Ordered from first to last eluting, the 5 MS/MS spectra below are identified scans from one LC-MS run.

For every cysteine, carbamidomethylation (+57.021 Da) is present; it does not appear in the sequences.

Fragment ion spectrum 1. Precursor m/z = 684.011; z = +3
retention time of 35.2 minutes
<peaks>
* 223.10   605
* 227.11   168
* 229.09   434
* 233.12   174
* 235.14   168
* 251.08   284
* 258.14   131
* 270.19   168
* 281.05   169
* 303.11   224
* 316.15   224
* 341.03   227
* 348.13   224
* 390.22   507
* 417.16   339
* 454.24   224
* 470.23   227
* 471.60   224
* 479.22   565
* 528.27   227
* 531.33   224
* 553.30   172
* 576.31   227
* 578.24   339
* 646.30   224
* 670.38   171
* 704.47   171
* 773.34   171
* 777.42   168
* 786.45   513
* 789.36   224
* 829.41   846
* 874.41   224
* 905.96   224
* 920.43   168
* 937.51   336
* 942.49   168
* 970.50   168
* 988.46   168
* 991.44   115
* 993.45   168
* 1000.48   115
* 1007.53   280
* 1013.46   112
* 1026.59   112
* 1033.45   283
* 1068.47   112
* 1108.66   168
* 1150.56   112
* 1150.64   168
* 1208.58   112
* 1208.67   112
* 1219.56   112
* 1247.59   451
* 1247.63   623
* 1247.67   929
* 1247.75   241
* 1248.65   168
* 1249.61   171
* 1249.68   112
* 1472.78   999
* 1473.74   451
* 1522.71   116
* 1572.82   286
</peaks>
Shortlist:
1) SYNNVPQPHAILYYSQR (0.99)
Annotation: 1472.78: y12 | 1247.67: y10 | 829.41: y6 | 223.10: a2 | 786.45: y13^2+ | 390.22: y3 | 578.24: b5 | 348.13: b3-NH3 | 874.41: b15^2+ | 553.30: int ILYY | 777.42: y13-H2O^2+ | 942.49: y7 | 1248.65: y10 13C | 1150.56: y9

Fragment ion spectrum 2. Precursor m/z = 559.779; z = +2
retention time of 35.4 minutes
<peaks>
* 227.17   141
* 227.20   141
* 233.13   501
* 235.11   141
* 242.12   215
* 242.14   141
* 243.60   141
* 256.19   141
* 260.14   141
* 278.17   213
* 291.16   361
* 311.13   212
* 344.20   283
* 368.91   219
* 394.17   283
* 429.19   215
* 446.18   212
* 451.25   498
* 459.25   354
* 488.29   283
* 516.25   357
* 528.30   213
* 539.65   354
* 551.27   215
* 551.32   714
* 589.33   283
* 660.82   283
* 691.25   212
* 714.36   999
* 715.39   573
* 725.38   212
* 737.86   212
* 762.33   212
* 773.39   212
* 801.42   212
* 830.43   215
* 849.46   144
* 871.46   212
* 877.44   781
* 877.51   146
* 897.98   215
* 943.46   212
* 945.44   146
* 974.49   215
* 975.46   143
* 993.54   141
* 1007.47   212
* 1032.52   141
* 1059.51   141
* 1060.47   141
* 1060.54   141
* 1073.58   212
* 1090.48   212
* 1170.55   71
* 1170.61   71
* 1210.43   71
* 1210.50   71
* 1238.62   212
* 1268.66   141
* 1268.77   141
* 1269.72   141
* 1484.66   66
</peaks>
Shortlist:
1) SGPYYFISGK (0.99)
Annotation: 714.36: y6 | 877.44: y7 | 551.32: y5 | 291.16: y3 | 516.25: y9^2+ | 242.12: b3 | 551.27: parent-NH3^2+ | 974.49: y8

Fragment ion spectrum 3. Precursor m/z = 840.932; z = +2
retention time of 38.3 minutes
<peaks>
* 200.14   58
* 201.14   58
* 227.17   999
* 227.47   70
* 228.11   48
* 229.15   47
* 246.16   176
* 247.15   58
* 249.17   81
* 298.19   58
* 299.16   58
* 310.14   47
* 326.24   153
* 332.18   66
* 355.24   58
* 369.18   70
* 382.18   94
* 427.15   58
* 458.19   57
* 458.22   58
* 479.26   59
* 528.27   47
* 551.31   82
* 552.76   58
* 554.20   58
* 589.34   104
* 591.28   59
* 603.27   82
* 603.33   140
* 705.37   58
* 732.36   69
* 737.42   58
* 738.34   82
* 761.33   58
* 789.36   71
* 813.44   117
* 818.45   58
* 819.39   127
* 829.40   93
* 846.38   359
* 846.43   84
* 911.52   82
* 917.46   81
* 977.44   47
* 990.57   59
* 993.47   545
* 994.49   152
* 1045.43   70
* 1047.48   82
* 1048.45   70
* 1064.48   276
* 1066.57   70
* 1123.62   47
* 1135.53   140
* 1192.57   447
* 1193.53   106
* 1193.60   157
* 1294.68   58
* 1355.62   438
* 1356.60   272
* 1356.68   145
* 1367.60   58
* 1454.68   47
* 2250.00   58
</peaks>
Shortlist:
1) ILVYGAAFGGELEDAR (0.99)
Annotation: 227.17: b2 | 993.47: y9 | 1192.57: y12 | 1355.62: y13 | 846.38: y8 | 1064.48: y10 | 246.16: y2 | 326.24: b3 | 994.49: y9 13C | 603.33: y5 | 1135.53: y11 | 829.40: y8-NH3 | 1047.48: y10-NH3 | 789.36: y7 | 732.36: y6 | 1454.68: y14

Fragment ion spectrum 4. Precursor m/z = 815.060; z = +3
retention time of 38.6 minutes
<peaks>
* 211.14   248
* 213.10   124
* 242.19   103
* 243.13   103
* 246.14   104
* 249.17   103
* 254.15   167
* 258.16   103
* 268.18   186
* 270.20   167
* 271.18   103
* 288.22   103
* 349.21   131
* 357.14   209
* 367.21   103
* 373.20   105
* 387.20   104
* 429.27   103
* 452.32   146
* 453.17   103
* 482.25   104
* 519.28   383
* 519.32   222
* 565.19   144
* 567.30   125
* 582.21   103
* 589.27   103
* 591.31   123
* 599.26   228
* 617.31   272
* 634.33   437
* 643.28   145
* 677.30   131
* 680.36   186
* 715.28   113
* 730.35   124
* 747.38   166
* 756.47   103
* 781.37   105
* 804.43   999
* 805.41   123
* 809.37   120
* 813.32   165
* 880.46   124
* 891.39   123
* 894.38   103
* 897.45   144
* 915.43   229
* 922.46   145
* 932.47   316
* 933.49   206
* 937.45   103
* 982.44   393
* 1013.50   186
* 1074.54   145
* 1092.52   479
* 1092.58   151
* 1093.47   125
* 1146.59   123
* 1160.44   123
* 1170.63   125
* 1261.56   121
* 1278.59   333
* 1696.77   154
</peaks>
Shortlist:
1) GLVPLPGSNNESWCQGLDGLSSR (0.90)
Annotation: 804.43: y8 | 1092.52: y10 | 634.33: y6 | 982.44: y18^2+ | 519.28: y5 | 1278.59: y11 | 932.47: y9 | 617.31: y6-NH3 | 211.14: int PL | 915.43: y9-NH3 | 747.38: y7 | 1696.77: b16 | 1074.54: y10-H2O | 730.35: y7-NH3 | 1261.56: y11-NH3 | 809.37: parent-NH3^3+ | 242.19: a3

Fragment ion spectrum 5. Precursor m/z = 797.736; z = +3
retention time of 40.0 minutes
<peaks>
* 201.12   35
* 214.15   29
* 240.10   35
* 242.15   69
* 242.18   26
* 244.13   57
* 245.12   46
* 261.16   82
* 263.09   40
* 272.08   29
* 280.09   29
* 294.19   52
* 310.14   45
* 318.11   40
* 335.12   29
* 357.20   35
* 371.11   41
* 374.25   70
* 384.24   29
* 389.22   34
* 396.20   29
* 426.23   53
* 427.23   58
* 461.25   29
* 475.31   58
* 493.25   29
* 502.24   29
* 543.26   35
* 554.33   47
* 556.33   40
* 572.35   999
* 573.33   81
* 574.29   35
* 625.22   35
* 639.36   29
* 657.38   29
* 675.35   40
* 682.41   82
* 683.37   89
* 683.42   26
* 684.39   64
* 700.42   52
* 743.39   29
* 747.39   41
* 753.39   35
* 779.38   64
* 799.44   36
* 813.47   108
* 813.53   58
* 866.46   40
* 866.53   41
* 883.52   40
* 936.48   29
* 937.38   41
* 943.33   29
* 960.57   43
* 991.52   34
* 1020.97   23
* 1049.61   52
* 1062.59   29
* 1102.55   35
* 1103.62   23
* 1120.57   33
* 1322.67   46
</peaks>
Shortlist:
1) AGLFNGPLLADSDCFLQPTLNK (0.99)
Annotation: 572.35: y5 | 813.47: y7 | 683.37: y6-NH3 | 682.41: y6-H2O | 261.16: y2 | 374.25: y3 | 242.15: b3 | 475.31: y4 | 244.13: y2-NH3 | 700.42: y6 | 554.33: y5-H2O | 1322.67: y11 | 960.57: y8 | 883.52: b9 | 866.46: b9-NH3 | 543.26: b6-NH3 | 753.39: b8-NH3 | 1102.55: y9-H2O | 389.22: b4 | 1120.57: y9 | 214.15: a3 | 936.48: y17-NH3^2+ | 683.42: y6-H2O 13C

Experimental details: The specimen is from Corchorus olitorius. Conditions of this sample: strain: O-4; material: seedling. Proteins were proteolysed with trypsin. Acquired on TripleTOF 6600.